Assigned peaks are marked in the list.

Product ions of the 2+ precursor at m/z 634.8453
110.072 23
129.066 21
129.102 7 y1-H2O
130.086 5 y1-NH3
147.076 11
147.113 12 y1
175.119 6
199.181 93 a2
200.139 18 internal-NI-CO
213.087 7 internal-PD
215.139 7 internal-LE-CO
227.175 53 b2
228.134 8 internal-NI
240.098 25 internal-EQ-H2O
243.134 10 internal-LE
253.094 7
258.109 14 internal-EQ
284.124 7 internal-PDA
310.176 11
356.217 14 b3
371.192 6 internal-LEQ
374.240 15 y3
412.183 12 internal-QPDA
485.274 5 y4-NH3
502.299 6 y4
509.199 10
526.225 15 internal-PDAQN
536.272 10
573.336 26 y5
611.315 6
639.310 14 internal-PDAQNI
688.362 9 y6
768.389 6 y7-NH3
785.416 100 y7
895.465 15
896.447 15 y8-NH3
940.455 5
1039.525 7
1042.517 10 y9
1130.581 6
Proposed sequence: LLEQPDAQNIK
Estimated probability: 0.99
Mods: none
Elemental formula: C55H93N15O19
Precursor mass error: -0.9 ppm
Intensity explained: 79%
Cleavages seen: 8 of 10
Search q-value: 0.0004
Species: Spodoptera frugiperda
Measured neutral mass: 1267.676 Da
Order not fixed by the main ion series: N9-I10

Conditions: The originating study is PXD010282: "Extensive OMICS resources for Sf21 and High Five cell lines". Species in the dataset: Spodoptera frugiperda and Trichoplusia ni. Sample conditions: strain: Sf21; material: cells; extract: tryptic peptides, high pH reversed-phase prefractionated; method: MaxQuant Andromeda peak list, HCD FTMS. Digested with trypsin. Charge deconvolution was applied to those fragments whose charge was readable.